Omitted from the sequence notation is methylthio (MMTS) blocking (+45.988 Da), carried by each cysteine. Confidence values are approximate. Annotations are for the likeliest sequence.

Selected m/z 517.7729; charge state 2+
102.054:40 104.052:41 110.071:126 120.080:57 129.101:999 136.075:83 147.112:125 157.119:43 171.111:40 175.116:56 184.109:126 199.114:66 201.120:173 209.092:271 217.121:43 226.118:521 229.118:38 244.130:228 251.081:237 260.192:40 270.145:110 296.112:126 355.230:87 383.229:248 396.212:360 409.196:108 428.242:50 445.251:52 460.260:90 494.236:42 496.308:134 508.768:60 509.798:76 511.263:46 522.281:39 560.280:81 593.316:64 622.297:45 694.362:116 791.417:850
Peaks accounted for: 129.101 y1-H2O | 791.417 y7 | 226.118 b2-H2O | 396.212 y7^2 | 383.229 PTAI internal | 244.130 b2 | 296.112 y2 | 147.112 y1 | 694.362 y6 | 270.145 PTA internal | 409.196 y3 | 460.260 y8^2 | 593.316 y5 | 508.768 precursor-H2O^2 | 522.281 y4
Suggested sequence: DKPTAIICK
Est. probability: 99%
Modifications: only the fixed ones
Calculated mass: 1033.5300 Da
Explained intensity: 66%
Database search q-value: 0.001
Measured neutral mass: 1033.531 Da
Residues whose order the peaks leave open: none

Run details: The sample comes from Heligmosomoides polygyrus bakeri. Protease: trypsin. Source instrument: LTQ Orbitrap Elite.